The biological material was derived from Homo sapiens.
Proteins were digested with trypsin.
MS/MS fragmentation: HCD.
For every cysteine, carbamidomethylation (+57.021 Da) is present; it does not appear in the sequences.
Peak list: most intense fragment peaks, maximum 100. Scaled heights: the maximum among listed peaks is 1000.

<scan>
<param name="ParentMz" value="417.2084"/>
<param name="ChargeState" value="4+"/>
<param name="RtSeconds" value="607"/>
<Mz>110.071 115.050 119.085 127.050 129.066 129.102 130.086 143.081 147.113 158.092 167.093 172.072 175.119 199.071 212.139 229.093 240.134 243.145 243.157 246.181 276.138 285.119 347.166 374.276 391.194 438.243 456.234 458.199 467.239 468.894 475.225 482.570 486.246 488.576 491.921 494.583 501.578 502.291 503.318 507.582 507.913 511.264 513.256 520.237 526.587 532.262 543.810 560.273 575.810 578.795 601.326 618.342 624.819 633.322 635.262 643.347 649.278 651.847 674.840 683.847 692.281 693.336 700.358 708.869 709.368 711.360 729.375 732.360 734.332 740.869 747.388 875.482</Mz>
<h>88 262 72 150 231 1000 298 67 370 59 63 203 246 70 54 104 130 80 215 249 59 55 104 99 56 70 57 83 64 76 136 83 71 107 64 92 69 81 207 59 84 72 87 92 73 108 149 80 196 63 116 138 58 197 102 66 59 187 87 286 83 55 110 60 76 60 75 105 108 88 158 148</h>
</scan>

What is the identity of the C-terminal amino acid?
Lysine, written K.

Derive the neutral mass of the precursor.
The value is 1664.804 Da, the product of (m/z − 1.00728) and 4.

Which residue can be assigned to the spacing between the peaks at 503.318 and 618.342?
A gap of 115.024 fits aspartate (D), residue mass 115.027.

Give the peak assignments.
115.050 internal GG; 129.066 b2; 129.102 y1-H2O; 130.086 y1-NH3; 147.113 y1; 158.092 a3; 172.072 internal GN; 229.093 internal GGN; 243.157 y4-H2O(2+); 246.181 y2; 276.138 internal M(ox)K; 374.276 y3; 438.243 y7(2+); 456.234 y11(3+); 502.291 y8(2+); 503.318 y4; 513.256 y13(3+); 532.262 y14(3+); 543.810 y9-CH4SO(2+); 575.810 y9(2+); 601.326 y10-CH4SO(2+); 618.342 y5; 633.322 y10(2+); 651.847 y11-CH4SO(2+); 674.840 y11-H2O(2+); 683.847 y11(2+); 708.869 y12-CH4SO(2+); 709.368 y12-CH4SO(2+) isotope; 729.375 y6-H2O; 732.360 y12-NH3(2+); 740.869 y12(2+); 747.388 y6; 875.482 y7

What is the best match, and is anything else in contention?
{"AGGNTDM(ox)KKEDEKVK": "99%"}

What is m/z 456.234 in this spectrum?
That's y11(3+) at m/z 456.234, in other words the last 11 residues (TDMKKEDEKVK), charge 3+.

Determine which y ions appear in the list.
y1, y2, y3, y4, y5, y6, y7, y8, y9, y10, y11, y12, y13 and y14.

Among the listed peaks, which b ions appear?
b2.